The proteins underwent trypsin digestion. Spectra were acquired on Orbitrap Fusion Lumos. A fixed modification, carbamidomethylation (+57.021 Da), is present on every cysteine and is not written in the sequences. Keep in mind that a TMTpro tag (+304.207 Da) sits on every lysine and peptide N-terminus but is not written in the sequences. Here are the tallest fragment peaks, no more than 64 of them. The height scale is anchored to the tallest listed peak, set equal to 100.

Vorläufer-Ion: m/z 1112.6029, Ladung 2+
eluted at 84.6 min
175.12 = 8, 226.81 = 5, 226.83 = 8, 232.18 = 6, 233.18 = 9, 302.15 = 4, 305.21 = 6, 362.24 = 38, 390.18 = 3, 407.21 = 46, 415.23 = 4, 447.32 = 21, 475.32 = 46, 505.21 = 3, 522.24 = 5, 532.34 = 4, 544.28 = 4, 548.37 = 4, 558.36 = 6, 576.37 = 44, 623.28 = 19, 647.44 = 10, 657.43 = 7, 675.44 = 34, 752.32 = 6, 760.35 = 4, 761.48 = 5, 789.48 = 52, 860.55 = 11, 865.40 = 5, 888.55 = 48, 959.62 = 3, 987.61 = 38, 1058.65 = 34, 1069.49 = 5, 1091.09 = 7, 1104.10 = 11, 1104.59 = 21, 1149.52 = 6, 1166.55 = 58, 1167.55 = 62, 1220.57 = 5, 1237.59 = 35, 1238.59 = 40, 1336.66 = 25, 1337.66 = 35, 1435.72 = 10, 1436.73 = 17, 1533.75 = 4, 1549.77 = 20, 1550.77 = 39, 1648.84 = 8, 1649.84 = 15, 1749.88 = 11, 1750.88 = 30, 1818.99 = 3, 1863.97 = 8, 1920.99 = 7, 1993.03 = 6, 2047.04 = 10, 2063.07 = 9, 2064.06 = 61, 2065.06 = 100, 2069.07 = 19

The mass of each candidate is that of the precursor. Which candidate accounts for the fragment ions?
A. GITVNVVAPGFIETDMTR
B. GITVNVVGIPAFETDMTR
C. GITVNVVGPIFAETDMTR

Choice A, GITVNVVAPGFIETDMTR. Compare the matched b and y ions: 22 for A, 18 for B and 18 for C.

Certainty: confident
Assignments: y1 at 175.12 | internal PGF at 302.15 | tag ion at 305.21 | b1 at 362.24 | y3-NH3 at 390.18 | y3 at 407.21 | internal PGFI at 415.23 | a2 at 447.32 | b2 at 475.32 | y4-NH3 at 505.21 | y4 at 522.24 | internal PGFIE at 544.28 | a3 at 548.37 | b3-H2O at 558.36 | b3 at 576.37 | y5 at 623.28 | a4 at 647.44 | b4-H2O at 657.43 | b4 at 675.44 | y6 at 752.32 | a5 at 761.48 | b5 at 789.48 | a6 at 860.55 | y7 at 865.40 | b6 at 888.55 | a7 at 959.62 | b7 at 987.61 | b8 at 1058.65 | y9 at 1069.49 | precursor-NH3²⁺ at 1104.10 | precursor-NH3²⁺ M+1 at 1104.59 | y10-NH3 at 1149.52 | y10 at 1166.55 | y10 M+1 at 1167.55 | y11-NH3 at 1220.57 | y11 at 1237.59 | y11 M+1 at 1238.59 | y12 at 1336.66 | y12 M+1 at 1337.66 | y13 at 1435.72 | y13 M+1 at 1436.73 | y14 at 1549.77 | y15 at 1648.84 | y16 at 1749.88